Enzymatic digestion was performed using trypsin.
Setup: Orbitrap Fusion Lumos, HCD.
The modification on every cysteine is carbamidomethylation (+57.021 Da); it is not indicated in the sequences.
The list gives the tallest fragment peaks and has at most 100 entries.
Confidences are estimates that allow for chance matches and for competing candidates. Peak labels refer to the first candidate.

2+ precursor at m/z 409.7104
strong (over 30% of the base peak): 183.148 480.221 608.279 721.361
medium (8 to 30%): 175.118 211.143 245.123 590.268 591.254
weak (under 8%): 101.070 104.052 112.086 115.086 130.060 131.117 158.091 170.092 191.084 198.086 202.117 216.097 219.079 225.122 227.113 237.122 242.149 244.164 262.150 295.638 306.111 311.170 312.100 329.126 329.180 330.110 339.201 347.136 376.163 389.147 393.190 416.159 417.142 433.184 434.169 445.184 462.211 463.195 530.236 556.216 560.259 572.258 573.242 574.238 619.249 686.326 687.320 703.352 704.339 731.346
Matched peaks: 175.118: y1 +R, 262.150: y2 +S, 393.190: y3 +M, 480.221: y4 +S, 608.279: y5 +Q, 721.361: y6 +L, 211.143: b2 +PL, 339.201: b3 +Q, 158.091: y1-NH3, 245.123: y2-NH3, 376.163: y3-NH3, 462.211: y4-H2O, 463.195: y4-NH3, 590.268: y5-H2O, 591.254: y5-NH3, 295.638: y5-H2O++, 703.352: y6-H2O, 704.339: y6-NH3, 183.148: a2, 191.084: SM-CO internal, 198.086: QS-H2O internal, 216.097: QS internal, 219.079: SM internal, 242.149: LQ internal, 306.111: SMS internal, 311.170: LQS-H2O internal, 329.126: QSM-H2O internal, 329.180: LQS internal, 347.136: QSM internal, 434.169: QSMS internal, 101.070: immonium Q, 104.052: immonium M, 112.086: immonium R-NH3
Match: PLQSMSR - 0.99
PTMs: none; Elemental formula: C33H59N11O11S; Theoretical neutral mass: 817.4116 Da; Share of listed intensity explained: 91%; Cleavages seen: 6 of 6; Precursor neutral mass: 817.406 Da